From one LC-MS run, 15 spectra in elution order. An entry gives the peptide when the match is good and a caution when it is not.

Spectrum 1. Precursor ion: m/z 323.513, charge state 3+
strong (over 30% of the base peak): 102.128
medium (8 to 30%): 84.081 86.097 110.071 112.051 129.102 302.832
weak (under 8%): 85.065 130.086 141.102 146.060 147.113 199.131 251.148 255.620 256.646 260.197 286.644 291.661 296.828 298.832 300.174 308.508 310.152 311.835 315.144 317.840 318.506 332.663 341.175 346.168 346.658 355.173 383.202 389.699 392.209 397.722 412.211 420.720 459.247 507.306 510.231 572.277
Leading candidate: K[+57.0215]RDDHLK [possible, 40%]; else [+57.0215]-KRDDHLK [unlikely, 20%]; else KRD[+57.0215]DHLK [unlikely, 10%]; else KRDD[+57.0215]HLK [unlikely, 5%]
What each peak is (best match): 147.113 (y1), 260.197 (y2), 199.131 (y3 2+), 256.646 (y4 2+), 392.209 (y6 2+), 572.277 (b4), 286.644 (b4 2+), 355.173 (b5 2+), 129.102 (y1-H2O), 130.086 (y1-NH3), 383.202 (y6-H2O 2+), 346.168 (b5-H2O 2+), 346.658 (b5-NH3 2+), 317.840 (prec-NH3 3+), 84.081 (immonium K-NH3), 86.097 (immonium L/I), 110.071 (immonium H)

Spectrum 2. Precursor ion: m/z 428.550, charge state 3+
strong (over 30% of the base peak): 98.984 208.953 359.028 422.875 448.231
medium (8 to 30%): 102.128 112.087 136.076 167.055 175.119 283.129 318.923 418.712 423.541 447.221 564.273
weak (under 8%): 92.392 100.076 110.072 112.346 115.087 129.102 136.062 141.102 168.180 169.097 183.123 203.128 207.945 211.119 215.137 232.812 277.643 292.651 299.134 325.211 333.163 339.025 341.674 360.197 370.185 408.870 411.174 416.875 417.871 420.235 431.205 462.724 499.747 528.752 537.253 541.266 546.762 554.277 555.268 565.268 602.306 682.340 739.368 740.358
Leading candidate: RAYGPGQH[+57.0215]GQR [likely, 75%]
What each peak is: 175.119 (y1), 360.197 (y3), 554.277 (y4), 277.643 (y4 2+), 682.340 (y5), 341.674 (y5 2+), 739.368 (y6), 370.185 (y6 2+), 418.712 (y7 2+), 447.221 (y8 2+), 528.752 (y9 2+), 564.273 (y10 2+), 448.231 (b4), 602.306 (b6), 462.724 (b8 2+), 555.268 (b10 2+), 537.253 (y4-NH3), 333.163 (y5-NH3 2+), 211.119 (b2-NH3), 431.205 (b4-NH3), 292.651 (b6-H2O 2+), 420.235 (a4), 422.875 (prec-NH3 3+), 110.072 (immonium H), 112.087 (immonium R-NH3), 136.076 (immonium Y)

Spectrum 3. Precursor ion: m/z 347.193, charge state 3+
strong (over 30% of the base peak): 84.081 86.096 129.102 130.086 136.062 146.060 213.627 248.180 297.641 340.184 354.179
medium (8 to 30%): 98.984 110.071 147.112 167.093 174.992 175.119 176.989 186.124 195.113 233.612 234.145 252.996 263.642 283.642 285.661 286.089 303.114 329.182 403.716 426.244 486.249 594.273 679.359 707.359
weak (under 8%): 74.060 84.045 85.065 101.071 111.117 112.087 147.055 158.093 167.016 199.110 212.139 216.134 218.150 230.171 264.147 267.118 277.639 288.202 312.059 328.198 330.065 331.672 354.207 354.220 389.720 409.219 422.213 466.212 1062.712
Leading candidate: H[+57.0215]RDQIVSK [possible, 45%]; else HRD[+57.0215]QIVSK [unlikely, 15%]; else [+57.0215]-HRDQIVSK [unlikely, 10%]
What each peak is (best match): 147.112 (y1), 74.060 (y1 2+), 234.145 (y2), 466.212 (b3), 233.612 (b3 2+), 594.273 (b4), 297.641 (b4 2+), 707.359 (b5), 354.179 (b5 2+), 403.716 (b6 2+), 129.102 (y1-H2O), 130.086 (y1-NH3), 216.134 (y2-H2O), 167.093 (a1), 679.359 (a5), 84.045 (immonium Q-NH3), 84.081 (immonium K-NH3), 86.096 (immonium L/I), 101.071 (immonium Q), 110.071 (immonium H), 112.087 (immonium R-NH3)

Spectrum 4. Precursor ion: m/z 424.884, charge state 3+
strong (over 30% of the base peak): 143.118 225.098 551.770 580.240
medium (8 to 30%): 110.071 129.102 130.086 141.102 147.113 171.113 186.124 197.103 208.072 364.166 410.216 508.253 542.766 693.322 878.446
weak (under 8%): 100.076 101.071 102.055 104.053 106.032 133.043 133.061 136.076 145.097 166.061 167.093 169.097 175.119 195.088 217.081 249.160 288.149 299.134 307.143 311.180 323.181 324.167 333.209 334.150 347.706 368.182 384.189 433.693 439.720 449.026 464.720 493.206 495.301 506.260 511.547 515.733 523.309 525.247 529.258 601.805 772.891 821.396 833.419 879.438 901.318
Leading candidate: AVSHK[+57.0215]ISEGC[+57.0215]K [likely, 70%]
What each peak is: 147.113 (y1), 307.143 (y2), 364.166 (y3), 493.206 (y4), 580.240 (y5), 693.322 (y6), 878.446 (y7), 439.720 (y7 2+), 508.253 (y8 2+), 551.770 (y9 2+), 368.182 (y9 3+), 171.113 (b2), 129.102 (y1-H2O), 130.086 (y1-NH3), 542.766 (y9-H2O 2+), 143.118 (a2), 197.103 (int. SH-CO), 217.081 (int. SE), 225.098 (int. SH), 323.181 (int. HK[+57.0215]), 324.167 (int. VSH), 410.216 (int. SHK[+57.0215]), 102.055 (immonium E), 110.071 (immonium H), 133.043 (immonium C(cam))

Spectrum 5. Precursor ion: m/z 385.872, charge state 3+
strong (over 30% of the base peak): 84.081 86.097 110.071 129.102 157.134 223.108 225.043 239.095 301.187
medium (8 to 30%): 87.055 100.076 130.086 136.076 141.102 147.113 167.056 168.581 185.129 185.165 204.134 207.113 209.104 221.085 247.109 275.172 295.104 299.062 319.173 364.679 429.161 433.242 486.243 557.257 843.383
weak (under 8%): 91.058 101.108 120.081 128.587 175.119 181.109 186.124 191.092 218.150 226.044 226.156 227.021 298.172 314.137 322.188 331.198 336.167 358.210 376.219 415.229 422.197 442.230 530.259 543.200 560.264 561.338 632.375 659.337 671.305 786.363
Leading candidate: AIKPTDD[+57.0215]NPK [possible, 55%]
What each peak is: 147.113 (y1), 358.210 (y3), 530.259 (y4), 843.383 (y7), 422.197 (y7 2+), 486.243 (y8 2+), 185.129 (b2), 129.102 (y1-H2O), 130.086 (y1-NH3), 226.156 (y2-H2O), 314.137 (y5-H2O 2+), 157.134 (a2), 442.230 (int. KPTD), 84.081 (immonium K-NH3), 86.097 (immonium L/I), 87.055 (immonium N), 101.108 (immonium K)

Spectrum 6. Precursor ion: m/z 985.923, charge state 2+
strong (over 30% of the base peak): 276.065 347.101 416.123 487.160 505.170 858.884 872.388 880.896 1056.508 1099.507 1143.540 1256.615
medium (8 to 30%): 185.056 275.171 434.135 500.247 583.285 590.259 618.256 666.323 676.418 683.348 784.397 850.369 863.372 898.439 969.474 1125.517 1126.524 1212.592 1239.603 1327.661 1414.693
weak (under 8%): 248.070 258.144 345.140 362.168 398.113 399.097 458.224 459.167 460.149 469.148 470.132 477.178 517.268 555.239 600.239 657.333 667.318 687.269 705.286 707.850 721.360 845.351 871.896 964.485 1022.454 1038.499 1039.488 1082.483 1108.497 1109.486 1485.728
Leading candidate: C[+57.0215]DASAISSANMTMQNQKN [likely, 75%]; else C[+57.0215]DASAISSANM[+15.9949]MTPQNQK with an M+1 precursor [unlikely, 10%]
What each peak is (best match): 1108.497 (y9), 590.259 (y10 2+), 276.065 (b2), 347.101 (b3), 434.135 (b4), 505.170 (b5), 618.256 (b6), 705.286 (b7), 416.123 (b4-H2O), 487.160 (b5-H2O), 600.239 (b6-H2O), 687.269 (b7-H2O), 845.351 (b9-H2O), 248.070 (a2), 477.178 (a5), 345.140 (int. DASA)

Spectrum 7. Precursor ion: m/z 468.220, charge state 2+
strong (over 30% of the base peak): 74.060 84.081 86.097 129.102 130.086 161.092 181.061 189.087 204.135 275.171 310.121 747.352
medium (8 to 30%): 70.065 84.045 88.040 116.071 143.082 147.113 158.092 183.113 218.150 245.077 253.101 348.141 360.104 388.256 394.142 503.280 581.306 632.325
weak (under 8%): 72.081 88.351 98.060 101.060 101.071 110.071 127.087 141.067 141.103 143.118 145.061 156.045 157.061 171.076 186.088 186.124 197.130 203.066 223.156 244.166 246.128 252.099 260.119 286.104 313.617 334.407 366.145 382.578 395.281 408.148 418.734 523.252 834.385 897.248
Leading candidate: TSDED[+57.0215]LAK [unlikely, 20%]; else TSDEDLAK[+57.0215] [unlikely, 5%]
What each peak is (best match): 147.113 (y1), 218.150 (y2), 503.280 (y4), 632.325 (y5), 747.352 (y6), 834.385 (y7), 189.087 (b2), 129.102 (y1-H2O), 130.086 (y1-NH3), 171.076 (b2-H2O), 286.104 (b3-H2O), 74.060 (a1), 161.092 (a2), 203.066 (int. SD), 245.077 (int. DE), 84.045 (immonium E-H2O), 84.081 (immonium K-NH3), 86.097 (immonium L/I), 88.040 (immonium D)

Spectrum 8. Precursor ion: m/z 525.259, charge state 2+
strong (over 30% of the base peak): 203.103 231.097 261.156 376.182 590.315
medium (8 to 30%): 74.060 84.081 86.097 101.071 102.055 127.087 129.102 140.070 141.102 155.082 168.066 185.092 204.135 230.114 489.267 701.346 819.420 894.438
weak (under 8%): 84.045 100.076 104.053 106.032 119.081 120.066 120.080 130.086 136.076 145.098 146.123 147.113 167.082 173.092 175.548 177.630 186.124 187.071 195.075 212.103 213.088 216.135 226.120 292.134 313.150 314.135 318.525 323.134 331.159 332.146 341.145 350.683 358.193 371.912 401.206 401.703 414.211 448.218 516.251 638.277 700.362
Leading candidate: TETQTID[+57.0215]GK [likely, 75%]
What each peak is: 147.113 (y1), 204.135 (y2), 376.182 (y3), 489.267 (y4), 590.315 (y5), 819.420 (y7), 231.097 (b2), 332.146 (b3), 129.102 (y1-H2O), 130.086 (y1-NH3), 186.124 (y2-H2O), 700.362 (y6-H2O), 701.346 (y6-NH3), 350.683 (y6-H2O 2+), 401.206 (y7-H2O 2+), 401.703 (y7-NH3 2+), 213.088 (b2-H2O), 314.135 (b3-H2O), 74.060 (a1), 203.103 (a2), 516.251 (prec-H2O 2+), 212.103 (int. TQ-H2O), 230.114 (int. TQ), 313.150 (int. TQT-H2O), 331.159 (int. TQT), 84.045 (immonium E-H2O), 84.081 (immonium K-NH3), 86.097 (immonium L/I), 101.071 (immonium Q), 102.055 (immonium E)

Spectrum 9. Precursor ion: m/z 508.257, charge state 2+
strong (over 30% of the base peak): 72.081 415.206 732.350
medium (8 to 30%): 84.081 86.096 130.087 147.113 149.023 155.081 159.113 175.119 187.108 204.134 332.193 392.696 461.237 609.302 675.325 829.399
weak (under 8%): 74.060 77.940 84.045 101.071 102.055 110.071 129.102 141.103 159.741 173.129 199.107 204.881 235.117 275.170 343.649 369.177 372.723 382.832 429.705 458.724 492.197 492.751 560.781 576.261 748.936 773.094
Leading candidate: VSPGVDE[+57.0215]GAK [possible, 55%]
What each peak is: 147.113 (y1), 275.170 (y3), 461.237 (y4), 576.261 (y5), 675.325 (y6), 732.350 (y7), 829.399 (y8), 415.206 (y8 2+), 458.724 (y9 2+), 187.108 (b2), 129.102 (y1-H2O), 130.087 (y1-NH3), 159.113 (a2), 155.081 (int. PG), 369.177 (int. PGVD), 72.081 (immonium V), 84.081 (immonium K-NH3)

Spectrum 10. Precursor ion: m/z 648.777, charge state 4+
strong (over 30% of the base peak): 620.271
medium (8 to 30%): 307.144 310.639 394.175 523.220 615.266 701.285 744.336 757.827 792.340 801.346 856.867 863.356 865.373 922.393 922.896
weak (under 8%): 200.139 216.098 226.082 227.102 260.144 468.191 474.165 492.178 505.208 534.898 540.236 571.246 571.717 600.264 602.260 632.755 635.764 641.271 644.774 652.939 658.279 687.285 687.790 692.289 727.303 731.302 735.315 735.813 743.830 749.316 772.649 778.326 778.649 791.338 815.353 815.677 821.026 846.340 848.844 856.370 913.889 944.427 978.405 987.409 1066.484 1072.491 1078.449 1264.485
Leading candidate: MKDEHNQEHDHLSQNEPESC[+57.0215]K [likely, 75%]
What each peak is: 307.144 (y2), 394.175 (y3), 523.220 (y4), 620.271 (y5), 310.639 (y5 2+), 749.316 (y6), 863.356 (y7), 1078.449 (y9), 778.326 (y19 3+), 821.026 (y20 3+), 260.144 (b2), 641.271 (b5), 632.755 (b10 2+), 701.285 (b11 2+), 757.827 (b12 2+), 801.346 (b13 2+), 865.373 (b14 2+), 922.393 (b15 2+), 615.266 (b15 3+), 658.279 (b16 3+), 505.208 (y4-H2O), 602.260 (y5-H2O), 731.302 (y6-H2O), 846.340 (y7-NH3), 792.340 (b13-H2O 2+), 856.370 (b14-H2O 2+), 856.867 (b14-NH3 2+), 913.889 (b15-NH3 2+), 978.405 (b16-NH3 2+), 216.098 (int. SQ), 227.102 (int. EP), 474.165 (int. PESC[+57.0215]), 922.896 (b15 2+ iso1)

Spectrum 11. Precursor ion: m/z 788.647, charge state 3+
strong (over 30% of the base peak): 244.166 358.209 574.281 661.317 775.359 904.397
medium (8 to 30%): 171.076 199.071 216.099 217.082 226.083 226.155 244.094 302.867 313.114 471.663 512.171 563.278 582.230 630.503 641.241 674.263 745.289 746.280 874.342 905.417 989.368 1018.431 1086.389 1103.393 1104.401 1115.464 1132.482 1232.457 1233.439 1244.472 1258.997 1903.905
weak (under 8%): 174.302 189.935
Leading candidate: TDNNHYEN[+0.9840]NENNENSSENPK [probable, 85%]; else TDNNHYENN[+0.9840]ENNENSSENPK [unlikely, 10%]
Intensity explained: 79% | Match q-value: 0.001 | Organism: Helicobacter pylori | Residues whose order the peaks leave open: T1-D2, N3-H5, S16-E17, P19-K20
What each peak is (best match): 244.166 (y2), 358.209 (y3), 574.281 (y5), 661.317 (y6), 775.359 (y7), 904.397 (y8), 1018.431 (y9), 1132.482 (y10), 217.082 (b2), 582.230 (b5), 745.289 (b6), 874.342 (b7), 989.368 (b8), 1103.393 (b9), 1232.457 (b10), 226.155 (y2-H2O), 1115.464 (y10-NH3), 199.071 (b2-H2O), 313.114 (b3-H2O), 1086.389 (b9-NH3), 216.099 (int. NE-CO), 226.083 (int. NE-H2O), 244.094 (int. NE), 1104.401 (b9 iso1)

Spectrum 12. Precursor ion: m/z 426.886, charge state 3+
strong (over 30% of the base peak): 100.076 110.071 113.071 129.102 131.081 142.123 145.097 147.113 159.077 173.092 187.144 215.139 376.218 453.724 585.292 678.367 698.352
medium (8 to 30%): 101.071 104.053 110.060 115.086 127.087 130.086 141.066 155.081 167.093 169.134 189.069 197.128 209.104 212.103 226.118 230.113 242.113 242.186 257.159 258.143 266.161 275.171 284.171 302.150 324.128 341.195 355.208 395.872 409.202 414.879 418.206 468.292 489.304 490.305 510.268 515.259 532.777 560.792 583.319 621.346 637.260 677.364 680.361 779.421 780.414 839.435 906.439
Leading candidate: GTTIAHDIE[+57.0215]HK [possible, 60%]; else GTTIAHDIEH[+57.0215]K [unlikely, 10%]
What each peak is (best match): 147.113 (y1), 284.171 (y2), 583.319 (y4), 698.352 (y5), 418.206 (y6 2+), 906.439 (y7), 453.724 (y7 2+), 510.268 (y8 2+), 560.792 (y9 2+), 159.077 (b2), 129.102 (y1-H2O), 130.086 (y1-NH3), 266.161 (y2-H2O), 409.202 (y6-H2O 2+), 141.066 (b2-H2O), 242.113 (b3-H2O), 131.081 (a2), 324.128 (int. AHD), 110.071 (immonium H)

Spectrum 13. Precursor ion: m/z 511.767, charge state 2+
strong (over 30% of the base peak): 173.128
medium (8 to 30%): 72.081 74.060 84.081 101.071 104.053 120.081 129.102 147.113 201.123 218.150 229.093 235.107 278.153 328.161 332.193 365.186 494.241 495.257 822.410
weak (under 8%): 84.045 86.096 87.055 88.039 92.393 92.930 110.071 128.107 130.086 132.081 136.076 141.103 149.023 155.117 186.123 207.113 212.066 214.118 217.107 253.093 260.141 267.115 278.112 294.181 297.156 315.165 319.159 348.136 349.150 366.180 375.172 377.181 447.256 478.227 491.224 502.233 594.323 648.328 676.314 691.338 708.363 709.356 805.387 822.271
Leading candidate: TVNNVYNAK [confident, 99%]
Intensity explained: 67% | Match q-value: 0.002 | Peptide ends: one end was not made by the enzyme | Residues whose order the peaks leave open: T1-V2
What each peak is: 147.113 (y1), 218.150 (y2), 332.193 (y3), 495.257 (y4), 594.323 (y5), 708.363 (y6), 822.410 (y7), 201.123 (b2), 315.165 (b3), 691.338 (b6), 805.387 (b7), 129.102 (y1-H2O), 130.086 (y1-NH3), 478.227 (y4-NH3), 297.156 (b3-H2O), 74.060 (a1), 173.128 (a2), 186.123 (int. VN-CO), 214.118 (int. VN), 229.093 (int. NN), 278.112 (int. YN), 328.161 (int. VNN), 349.150 (int. YNA), 377.181 (int. NVY), 491.224 (int. NNVY), 72.081 (immonium V), 84.081 (immonium K-NH3), 87.055 (immonium N), 136.076 (immonium Y)

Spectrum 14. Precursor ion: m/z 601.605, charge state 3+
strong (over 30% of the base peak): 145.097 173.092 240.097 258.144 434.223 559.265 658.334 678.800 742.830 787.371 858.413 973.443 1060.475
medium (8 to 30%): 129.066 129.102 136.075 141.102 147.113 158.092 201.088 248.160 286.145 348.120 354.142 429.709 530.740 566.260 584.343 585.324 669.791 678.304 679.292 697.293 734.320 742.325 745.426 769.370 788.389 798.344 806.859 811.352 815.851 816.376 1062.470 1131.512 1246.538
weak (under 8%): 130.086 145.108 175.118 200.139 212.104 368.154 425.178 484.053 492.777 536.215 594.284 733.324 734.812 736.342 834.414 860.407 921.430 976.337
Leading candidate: TAEQQNASDAEVSH[+57.0215]MK [likely, 65%]; else TAEQQNASDAEVSHM[+57.0215]K [unlikely, 10%]
What each peak is (best match): 147.113 (y1), 559.265 (y4), 658.334 (y5), 787.371 (y6), 858.413 (y7), 429.709 (y7 2+), 973.443 (y8), 1060.475 (y9), 530.740 (y9 2+), 1131.512 (y10), 566.260 (y10 2+), 815.851 (y14 2+), 173.092 (b2), 129.102 (y1-H2O), 130.086 (y1-NH3), 769.370 (y6-H2O), 678.304 (y12-H2O 2+), 678.800 (y12-NH3 2+), 742.325 (y13-H2O 2+), 742.830 (y13-NH3 2+), 806.859 (y14-H2O 2+), 145.097 (a2), 201.088 (int. AE)

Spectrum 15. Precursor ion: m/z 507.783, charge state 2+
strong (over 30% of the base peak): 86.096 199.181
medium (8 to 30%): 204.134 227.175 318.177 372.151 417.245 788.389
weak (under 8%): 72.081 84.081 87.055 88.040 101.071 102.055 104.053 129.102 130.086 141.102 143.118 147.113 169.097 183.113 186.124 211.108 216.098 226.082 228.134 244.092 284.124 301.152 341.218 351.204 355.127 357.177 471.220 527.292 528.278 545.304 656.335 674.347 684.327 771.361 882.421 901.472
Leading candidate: unassigned

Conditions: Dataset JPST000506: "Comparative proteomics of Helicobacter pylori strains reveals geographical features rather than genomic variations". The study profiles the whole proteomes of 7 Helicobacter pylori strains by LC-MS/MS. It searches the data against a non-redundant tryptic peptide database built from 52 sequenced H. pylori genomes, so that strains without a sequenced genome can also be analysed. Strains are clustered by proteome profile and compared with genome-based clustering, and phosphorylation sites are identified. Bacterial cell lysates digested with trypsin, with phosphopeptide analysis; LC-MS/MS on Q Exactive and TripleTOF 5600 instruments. Experimental condition: organism: Helicobacter pylori. The protease used was trypsin.